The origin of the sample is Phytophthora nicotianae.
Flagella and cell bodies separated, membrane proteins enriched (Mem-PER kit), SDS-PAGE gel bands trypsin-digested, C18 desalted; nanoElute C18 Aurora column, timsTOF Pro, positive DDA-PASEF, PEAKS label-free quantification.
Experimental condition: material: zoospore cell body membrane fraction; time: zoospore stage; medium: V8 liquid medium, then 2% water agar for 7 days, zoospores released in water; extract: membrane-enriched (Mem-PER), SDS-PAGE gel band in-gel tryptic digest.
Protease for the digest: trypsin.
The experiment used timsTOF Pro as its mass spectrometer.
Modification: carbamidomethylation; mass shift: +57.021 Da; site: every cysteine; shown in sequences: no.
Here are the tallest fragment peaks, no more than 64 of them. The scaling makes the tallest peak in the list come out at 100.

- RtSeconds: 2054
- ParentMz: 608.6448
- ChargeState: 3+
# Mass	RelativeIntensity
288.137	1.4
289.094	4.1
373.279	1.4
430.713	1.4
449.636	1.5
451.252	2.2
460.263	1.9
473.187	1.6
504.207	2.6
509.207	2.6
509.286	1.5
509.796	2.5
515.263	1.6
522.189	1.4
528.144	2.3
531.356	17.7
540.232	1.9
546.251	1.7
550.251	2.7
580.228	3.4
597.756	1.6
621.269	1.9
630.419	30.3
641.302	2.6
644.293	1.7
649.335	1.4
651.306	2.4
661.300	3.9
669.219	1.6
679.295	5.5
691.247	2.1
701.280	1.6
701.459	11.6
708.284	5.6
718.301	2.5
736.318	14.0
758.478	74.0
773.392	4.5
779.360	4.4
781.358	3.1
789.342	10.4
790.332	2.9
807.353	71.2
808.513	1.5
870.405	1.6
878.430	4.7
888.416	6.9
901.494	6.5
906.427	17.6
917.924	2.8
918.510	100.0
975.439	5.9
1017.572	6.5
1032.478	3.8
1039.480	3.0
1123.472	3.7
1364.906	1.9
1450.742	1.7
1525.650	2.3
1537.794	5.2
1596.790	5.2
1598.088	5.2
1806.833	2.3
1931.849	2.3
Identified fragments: 373.28 = y3 +LLK, 531.36 = y5 +GT, 630.42 = y6 +V, 701.46 = y7 +A, 758.48 = y8 +G, 918.51 = y9 +C, 1017.57 = y10 +V, 509.29 = y10++, 1596.79 = y15, 736.32 = b6, 807.35 = b7 +A, 906.43 = b8 +V, 1123.47 = b10 +CG, 901.49 = y9-NH3, 451.25 = y9-NH3++, 1450.74 = y14-NH3, 718.30 = b6-H2O, 789.34 = b7-H2O, 790.33 = b7-NH3, 888.42 = b8-H2O, 779.36 = a7, 878.43 = a8
Suggested sequence: VQEYTDAVCGAVGTLLK 0.99
Chemical formula: C79H130N20O27S
Calculated mass: 1822.9135 Da
Precursor mass error: -0.5 ppm
Bond coverage: 9 of 16
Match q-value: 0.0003
From protein: Uncharacterized protein (AM587_10004340, A0A0W8CW84)
Position in protein: 2749-2765
Measured neutral mass: 1822.913 Da
Order not fixed by the main ion series: V1-Q2, E3-D6, G13-T14, L15-K17